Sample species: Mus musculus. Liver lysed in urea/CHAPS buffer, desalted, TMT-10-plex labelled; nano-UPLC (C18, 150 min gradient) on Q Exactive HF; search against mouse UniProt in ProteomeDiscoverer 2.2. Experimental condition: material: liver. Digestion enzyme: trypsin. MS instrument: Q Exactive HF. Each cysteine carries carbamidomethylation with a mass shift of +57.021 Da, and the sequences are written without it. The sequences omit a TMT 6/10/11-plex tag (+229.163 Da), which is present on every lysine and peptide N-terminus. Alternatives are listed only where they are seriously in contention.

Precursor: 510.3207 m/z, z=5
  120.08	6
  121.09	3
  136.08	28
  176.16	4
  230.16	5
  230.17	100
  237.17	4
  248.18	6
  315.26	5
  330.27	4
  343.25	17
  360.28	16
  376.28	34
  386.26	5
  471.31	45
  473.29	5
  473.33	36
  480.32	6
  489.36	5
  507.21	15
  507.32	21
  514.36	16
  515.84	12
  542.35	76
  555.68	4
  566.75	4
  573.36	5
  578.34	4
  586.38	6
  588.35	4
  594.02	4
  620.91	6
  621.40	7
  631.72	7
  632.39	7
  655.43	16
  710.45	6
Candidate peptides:
* IQALLDKYNAEKPK, 99%
Molecular formula: C106[13C]16H203N23[15N]4O30 | Monoisotopic mass: 2546.5607 Da | Precursor mass error: +2.5 ppm | Share of listed intensity explained: 78% | Backbone bonds with an ion: 11 of 13 | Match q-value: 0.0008 | Taxon: Mus musculus | Neutral mass: 2546.567 Da | Order taken from the database: Y8-N9, E11-K12
Interpreted peaks:
230.17 cleaved tag
542.35 b3
471.31 b2
473.33 y2
376.28 y1
136.08 Imm-Y
343.25 b1
655.43 b4
514.36 a3
515.84 y5^2+
631.72 y10^3+
621.40 b7^2+ iso1
620.91 b7^2+
586.38 int(LDK)
480.32 y4^2+
315.26 a1
473.29 int(DK)
555.68 y8^3+
237.17 y2^2+
594.02 y9^3+